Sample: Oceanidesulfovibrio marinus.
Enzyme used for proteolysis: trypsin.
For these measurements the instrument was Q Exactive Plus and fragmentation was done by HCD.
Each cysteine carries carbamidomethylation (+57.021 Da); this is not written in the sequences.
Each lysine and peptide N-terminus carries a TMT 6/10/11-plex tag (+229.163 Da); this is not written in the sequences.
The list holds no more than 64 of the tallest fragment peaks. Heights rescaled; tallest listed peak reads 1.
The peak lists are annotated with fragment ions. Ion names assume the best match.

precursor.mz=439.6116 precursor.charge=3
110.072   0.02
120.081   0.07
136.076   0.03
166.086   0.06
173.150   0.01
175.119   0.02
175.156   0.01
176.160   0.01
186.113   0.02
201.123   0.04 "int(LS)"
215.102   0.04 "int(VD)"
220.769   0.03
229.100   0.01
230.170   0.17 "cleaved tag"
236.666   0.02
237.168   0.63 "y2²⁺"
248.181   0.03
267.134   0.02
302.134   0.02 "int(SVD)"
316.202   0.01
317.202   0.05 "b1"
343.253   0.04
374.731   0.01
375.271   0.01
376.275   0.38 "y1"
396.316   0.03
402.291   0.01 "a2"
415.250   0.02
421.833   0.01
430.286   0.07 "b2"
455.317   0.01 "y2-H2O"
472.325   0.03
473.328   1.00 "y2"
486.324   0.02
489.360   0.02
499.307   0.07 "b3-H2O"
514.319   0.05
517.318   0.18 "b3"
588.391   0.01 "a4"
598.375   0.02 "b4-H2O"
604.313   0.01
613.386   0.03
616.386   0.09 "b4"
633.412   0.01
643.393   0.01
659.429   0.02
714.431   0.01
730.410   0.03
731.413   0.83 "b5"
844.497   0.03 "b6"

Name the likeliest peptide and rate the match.
SLSVDIPK (very high, 99%)